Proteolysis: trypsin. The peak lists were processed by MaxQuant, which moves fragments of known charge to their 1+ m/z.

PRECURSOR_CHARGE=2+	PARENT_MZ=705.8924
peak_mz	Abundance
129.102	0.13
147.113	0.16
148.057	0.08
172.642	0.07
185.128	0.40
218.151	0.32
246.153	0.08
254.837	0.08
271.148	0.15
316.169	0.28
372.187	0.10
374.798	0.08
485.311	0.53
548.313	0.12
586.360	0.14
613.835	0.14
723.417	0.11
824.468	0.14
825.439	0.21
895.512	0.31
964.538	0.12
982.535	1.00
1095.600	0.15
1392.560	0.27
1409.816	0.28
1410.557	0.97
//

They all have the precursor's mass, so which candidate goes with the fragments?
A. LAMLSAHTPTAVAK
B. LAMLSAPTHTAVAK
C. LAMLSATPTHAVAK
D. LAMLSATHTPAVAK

Result: D, LAMLSATHTPAVAK. b and y ion matches: 12 for A, 10 for B, 11 for C and 14 for D.

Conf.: secure
Interpreted peaks: 129.102 y1-H2O; 147.113 y1; 185.128 b2; 218.151 y2; 316.169 b3; 485.311 y5; 548.313 y11++; 586.360 y6; 613.835 y12++; 723.417 y7; 824.468 y8; 825.439 b8; 895.512 y9; 964.538 y10-H2O; 982.535 y10; 1095.600 y11